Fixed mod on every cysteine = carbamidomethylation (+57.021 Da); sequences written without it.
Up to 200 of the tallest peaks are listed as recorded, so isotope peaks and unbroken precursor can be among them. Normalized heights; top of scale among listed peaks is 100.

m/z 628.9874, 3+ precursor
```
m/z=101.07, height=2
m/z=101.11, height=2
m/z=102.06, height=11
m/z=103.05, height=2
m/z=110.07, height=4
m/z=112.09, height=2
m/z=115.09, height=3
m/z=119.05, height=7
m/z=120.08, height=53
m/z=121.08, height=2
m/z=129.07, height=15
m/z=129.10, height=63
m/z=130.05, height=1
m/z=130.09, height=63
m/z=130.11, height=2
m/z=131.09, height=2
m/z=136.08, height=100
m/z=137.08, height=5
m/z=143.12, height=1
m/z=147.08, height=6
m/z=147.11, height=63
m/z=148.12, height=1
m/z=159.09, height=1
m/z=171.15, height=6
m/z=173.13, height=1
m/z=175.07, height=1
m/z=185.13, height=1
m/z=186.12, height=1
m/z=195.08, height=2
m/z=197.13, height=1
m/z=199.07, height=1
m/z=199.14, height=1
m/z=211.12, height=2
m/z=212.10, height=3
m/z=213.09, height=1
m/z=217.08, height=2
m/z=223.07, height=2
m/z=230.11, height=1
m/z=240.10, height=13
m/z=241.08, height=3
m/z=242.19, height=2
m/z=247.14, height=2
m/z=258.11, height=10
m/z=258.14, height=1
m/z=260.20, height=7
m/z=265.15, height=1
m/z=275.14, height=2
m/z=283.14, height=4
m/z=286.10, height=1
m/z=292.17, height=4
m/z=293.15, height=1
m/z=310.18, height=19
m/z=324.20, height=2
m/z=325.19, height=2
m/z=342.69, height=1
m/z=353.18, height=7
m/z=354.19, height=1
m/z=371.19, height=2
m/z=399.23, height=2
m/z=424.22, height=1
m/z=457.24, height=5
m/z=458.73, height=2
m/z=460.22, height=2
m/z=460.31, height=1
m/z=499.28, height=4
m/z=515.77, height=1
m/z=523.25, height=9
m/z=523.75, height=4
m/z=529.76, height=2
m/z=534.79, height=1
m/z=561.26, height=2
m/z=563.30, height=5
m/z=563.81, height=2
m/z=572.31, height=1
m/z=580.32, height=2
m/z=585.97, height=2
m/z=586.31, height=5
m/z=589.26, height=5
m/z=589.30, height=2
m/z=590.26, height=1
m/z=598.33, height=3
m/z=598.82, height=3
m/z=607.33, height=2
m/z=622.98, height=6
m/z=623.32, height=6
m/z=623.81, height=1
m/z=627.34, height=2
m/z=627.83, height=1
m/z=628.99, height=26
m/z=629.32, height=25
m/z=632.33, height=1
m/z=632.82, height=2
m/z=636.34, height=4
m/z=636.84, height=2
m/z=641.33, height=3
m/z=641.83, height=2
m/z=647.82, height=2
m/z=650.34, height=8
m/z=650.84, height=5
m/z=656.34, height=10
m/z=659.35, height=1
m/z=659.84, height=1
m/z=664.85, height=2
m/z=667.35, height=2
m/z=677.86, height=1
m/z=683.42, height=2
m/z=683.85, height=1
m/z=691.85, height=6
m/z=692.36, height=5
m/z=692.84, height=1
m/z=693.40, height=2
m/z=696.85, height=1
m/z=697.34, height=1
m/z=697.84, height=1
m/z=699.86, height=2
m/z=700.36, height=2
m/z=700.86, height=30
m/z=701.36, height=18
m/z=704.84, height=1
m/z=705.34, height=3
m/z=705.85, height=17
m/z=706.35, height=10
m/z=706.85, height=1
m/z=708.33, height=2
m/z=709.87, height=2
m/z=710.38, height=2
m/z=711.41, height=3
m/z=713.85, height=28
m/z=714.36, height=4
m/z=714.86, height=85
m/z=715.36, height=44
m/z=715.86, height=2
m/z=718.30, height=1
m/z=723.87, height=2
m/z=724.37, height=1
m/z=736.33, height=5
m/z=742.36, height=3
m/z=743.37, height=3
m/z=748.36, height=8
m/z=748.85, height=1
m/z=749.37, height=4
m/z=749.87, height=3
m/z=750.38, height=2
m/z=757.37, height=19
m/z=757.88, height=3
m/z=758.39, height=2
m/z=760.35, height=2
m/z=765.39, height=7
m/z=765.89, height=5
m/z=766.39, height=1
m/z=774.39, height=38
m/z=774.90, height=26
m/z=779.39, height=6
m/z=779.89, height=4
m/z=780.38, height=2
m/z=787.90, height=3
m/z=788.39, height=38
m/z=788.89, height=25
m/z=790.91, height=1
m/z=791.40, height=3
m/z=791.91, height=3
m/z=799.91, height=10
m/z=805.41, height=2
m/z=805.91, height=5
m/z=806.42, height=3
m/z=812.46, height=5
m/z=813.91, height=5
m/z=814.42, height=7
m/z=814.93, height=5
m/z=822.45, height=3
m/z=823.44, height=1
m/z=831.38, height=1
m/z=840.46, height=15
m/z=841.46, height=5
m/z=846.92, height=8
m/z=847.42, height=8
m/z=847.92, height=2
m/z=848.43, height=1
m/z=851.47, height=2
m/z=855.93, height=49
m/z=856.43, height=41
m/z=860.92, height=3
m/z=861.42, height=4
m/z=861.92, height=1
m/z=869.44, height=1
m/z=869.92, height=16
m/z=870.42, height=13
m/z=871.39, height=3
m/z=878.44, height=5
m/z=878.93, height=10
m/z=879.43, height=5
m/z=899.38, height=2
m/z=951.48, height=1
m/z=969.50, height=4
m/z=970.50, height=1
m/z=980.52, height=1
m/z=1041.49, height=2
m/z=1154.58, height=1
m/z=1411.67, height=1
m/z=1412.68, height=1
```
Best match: EQLARLEERSSEFYK
Assignment confidence: 99%
Modifications: none; Molecular formula: C82H129N23O28; Cleavages seen: 12 of 14; From protein: MICOS complex subunit Mic19 (Chchd3, Q9CRB9); Organism: Mus musculus
Fragment matches: 101.07 [Q immonium] | 101.11 [K immonium] | 102.06 [a1] | 112.09 [R-NH3 immonium] | 120.08 [F immonium] | 121.08 [F immonium isotope] | 129.10 [y1-H2O] | 130.09 [y1-NH3] | 130.11 [y1-H2O isotope] | 131.09 [y1-NH3 isotope] | 136.08 [Y immonium] | 137.08 [Y immonium isotope] | 147.08 [y2-NH3++] | 147.11 [y1] | 148.12 [y1 isotope] | 175.07 [internal-SS] | 185.13 [internal-LA] | 199.07 [internal-SE-H2O] | 217.08 [internal-SE] | 230.11 [a2] | 240.10 [b2-H2O] | 241.08 [b2-NH3] | 258.11 [b2] | 292.17 [y2-H2O] | 293.15 [y2-NH3] | 310.18 [y2] | 353.18 [b3-H2O] | 354.19 [b3-H2O isotope] | 371.19 [b3] | 399.23 [internal-RLE] | 424.22 [b4-H2O] | 457.24 [y3] | 458.73 [y7++] | 460.22 [internal-ERSS] | 523.25 [y8++] | 523.75 [y8++ isotope] | 563.30 [b9++] | 563.81 [b9++ isotope] | 580.32 [b5-H2O] | 585.97 [y14+++] | 598.33 [b5] | 622.98 [p-H2O+++] | 623.32 [p-H2O+++ isotope] | 628.99 [p+++] | 629.32 [p+++ isotope] | 641.33 [b11-H2O++] | 641.83 [b11-H2O++ isotope] | 650.34 [b11++] | 650.84 [b11++ isotope] | 683.42 [a6] | 693.40 [b6-H2O] | 705.85 [b12-H2O++] | 706.35 [b12-H2O++ isotope] | 706.85 [b12-H2O++ 2nd isotope] | 711.41 [b6] | 713.85 [y11-NH3++] | 714.86 [b12++] | 715.36 [b12++ isotope] | 715.86 [b12++ 2nd isotope] | 757.88 [y12++] | 758.39 [y12++ isotope] | 760.35 [y6] | 779.39 [b13-H2O++] | 779.89 [b13-H2O++ isotope] | 788.39 [b13++] | 788.89 [b13++ isotope] | 805.91 [y13-NH3++] | 806.42 [y13-NH3++ isotope] | 812.46 [a7] | 814.42 [y13++] | 814.93 [y13++ isotope] | 822.45 [b7-H2O] | 823.44 [b7-H2O isotope] | 840.46 [b7] | 841.46 [b7 isotope] | 860.92 [b14-H2O++] | 861.42 [b14-H2O++ isotope] | 861.92 [b14-H2O++ 2nd isotope] | 869.92 [b14++] | 870.42 [b14++ isotope] | 951.48 [b8-H2O] | 969.50 [b8] | 970.50 [b8 isotope] | 1411.67 [b12-NH3] | 1412.68 [b12-NH3 isotope]

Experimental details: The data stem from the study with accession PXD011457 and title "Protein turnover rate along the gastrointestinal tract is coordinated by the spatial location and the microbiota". The sample material stems from Mus musculus. Protease used: trypsin. Fragmentation method: HCD.